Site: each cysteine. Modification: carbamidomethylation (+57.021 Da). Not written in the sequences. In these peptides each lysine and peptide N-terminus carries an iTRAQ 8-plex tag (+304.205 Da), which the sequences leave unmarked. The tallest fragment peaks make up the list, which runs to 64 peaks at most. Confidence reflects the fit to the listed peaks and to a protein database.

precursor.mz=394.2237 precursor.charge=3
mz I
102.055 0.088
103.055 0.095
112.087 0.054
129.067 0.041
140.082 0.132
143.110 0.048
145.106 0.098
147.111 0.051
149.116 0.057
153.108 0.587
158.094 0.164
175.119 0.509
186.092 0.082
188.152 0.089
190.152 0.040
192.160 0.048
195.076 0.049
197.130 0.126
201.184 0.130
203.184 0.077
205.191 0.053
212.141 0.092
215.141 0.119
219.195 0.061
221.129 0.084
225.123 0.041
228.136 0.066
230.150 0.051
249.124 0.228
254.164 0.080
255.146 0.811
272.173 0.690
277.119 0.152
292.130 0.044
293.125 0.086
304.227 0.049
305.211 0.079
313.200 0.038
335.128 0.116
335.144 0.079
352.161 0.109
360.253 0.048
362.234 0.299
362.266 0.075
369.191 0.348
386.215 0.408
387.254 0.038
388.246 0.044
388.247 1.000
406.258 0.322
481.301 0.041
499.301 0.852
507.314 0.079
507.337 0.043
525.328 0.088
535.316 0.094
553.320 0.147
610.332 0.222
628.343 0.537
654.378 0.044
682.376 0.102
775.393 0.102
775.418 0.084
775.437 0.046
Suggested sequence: TFEINPR
ID confidence: very high
Lower-ranked matches: nothing close
Modifications: only the fixed ones | Molecular formula: C46[13C]7H85N14[15N]O15 | Calculated mass: 1179.6555 Da | Precursor mass error: -5.2 ppm | Backbone bonds with an ion: 6 of 6 | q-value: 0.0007 | Protein match: Histidine kinase/HSP90-like ATPase domain-containing protein (HSP90B1, A0ABI7Y6C6) | Protein positions: 684-690 | Organism: Felis catus | Neutral mass: 1179.649 Da | Order taken from the database: none
Identified fragments: y1 at 175.12 | y2 at 272.17 | y3 at 386.22 | y4 at 499.30 | y5 at 628.34 | y6 at 775.42 | b1 at 406.26 | b2 at 553.32 | b3 at 682.38 | y1-NH3 at 158.09 | y2-H2O at 254.16 | y2-NH3 at 255.15 | y3-NH3 at 369.19 | y5-H2O at 610.33 | b2-H2O at 535.32 | a2 at 525.33 | a3 at 654.38 | int(IN) at 228.14 | int(FE-CO) at 249.12 | int(FE) at 277.12 | immonium E at 102.06 | immonium R-NH3 at 112.09 | cleaved tag at 305.21

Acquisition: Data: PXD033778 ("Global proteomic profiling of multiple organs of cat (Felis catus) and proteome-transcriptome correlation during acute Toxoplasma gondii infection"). The sample is from Felis catus. Experimental condition: time: 7 days post-infection. Digestion enzyme: trypsin. MS instrument: TripleTOF 5600.